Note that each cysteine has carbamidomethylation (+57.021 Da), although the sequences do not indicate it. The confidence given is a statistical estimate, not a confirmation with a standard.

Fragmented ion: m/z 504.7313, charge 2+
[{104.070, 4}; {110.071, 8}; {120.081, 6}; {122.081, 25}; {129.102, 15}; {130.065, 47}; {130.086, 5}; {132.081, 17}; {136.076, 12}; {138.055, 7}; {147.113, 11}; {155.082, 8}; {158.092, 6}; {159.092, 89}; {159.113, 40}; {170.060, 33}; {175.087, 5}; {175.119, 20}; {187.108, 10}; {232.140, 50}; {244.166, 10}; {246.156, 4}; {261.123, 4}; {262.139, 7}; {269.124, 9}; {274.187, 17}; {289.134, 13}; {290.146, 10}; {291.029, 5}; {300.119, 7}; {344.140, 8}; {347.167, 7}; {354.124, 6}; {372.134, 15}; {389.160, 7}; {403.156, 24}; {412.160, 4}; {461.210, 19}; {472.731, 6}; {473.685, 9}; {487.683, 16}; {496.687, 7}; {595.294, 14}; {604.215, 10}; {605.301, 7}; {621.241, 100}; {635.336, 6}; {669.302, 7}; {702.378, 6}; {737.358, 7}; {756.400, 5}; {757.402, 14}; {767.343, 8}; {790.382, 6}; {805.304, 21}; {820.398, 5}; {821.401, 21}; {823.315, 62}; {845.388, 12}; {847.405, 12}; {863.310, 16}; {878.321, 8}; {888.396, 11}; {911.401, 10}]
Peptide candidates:
1. PGNAFEAM(ox)R, probability 70%
Precursor neutral mass: 1007.448 Da
Annotated peaks: 120.081: imm(F) | 155.082: b2 | 158.092: y1-NH3 | 175.119: y1 | 269.124: b3 | 472.731: prec-CH4SO++ | 605.301: y5-CH4SO | 669.302: y5 | 790.382: y7-CH4SO | 847.405: y8-CH4SO | 911.401: y8

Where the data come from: For digestion, trypsin was used. Instrument: Orbitrap Exploris 480; fragmentation: HCD.